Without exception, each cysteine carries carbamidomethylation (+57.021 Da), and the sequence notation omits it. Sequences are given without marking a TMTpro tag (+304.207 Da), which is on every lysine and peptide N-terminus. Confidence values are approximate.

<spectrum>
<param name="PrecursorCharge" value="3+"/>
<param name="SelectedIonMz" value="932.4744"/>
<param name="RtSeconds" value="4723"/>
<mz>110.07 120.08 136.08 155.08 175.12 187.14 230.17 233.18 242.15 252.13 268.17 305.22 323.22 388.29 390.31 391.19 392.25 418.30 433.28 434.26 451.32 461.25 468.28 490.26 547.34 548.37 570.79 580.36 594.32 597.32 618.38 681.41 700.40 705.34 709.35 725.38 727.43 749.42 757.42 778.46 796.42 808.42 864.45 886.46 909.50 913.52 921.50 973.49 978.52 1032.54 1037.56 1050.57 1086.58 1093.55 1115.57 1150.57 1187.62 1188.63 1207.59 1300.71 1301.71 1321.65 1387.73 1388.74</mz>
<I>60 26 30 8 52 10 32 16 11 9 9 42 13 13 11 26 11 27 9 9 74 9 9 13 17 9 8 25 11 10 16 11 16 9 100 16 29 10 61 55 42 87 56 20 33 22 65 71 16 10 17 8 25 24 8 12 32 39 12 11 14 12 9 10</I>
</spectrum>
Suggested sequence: SMADVLGDGGNSSLTISEGPIVSER
Reliability: 0.99
Formula: C110[13C]7H196N30[15N]2O44S; Matched intensity: 50%; Backbone bonds with an ion: 20 of 24; Source protein: Protein ELYS (AHCTF1, Q8WYP5); Location: 1452-1476; Species: Homo sapiens; Neutral mass: 2794.401 Da; Stretches of unproven order: M2-A3, N11-S12, P20-I21, S23-E24
Fragment matches: 155.08 [int. GP] | 175.12 [y1] | 268.17 [int. GPI] | 305.22 [tag ion] | 391.19 [y3] | 392.25 [b1] | 490.26 [y4] | 594.32 [b3] | 700.40 [y6] | 709.35 [b4] | 757.42 [y7] | 808.42 [b5] | 886.46 [y8] | 921.50 [b6] | 973.49 [y9] | 978.52 [b7] | 1086.58 [y10] | 1093.55 [b8] | 1150.57 [b9] | 1187.62 [y11] | 1188.63 [y11 13C] | 1207.59 [b10] | 1300.71 [y12] | 1301.71 [y12 13C] | 1387.73 [y13] | 1388.74 [y13 13C]

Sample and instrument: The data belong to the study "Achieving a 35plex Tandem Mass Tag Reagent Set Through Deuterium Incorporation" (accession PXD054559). The specimen is from Homo sapiens. The protein sample was treated with trypsin for digestion. Note that fragmentation was by HCD.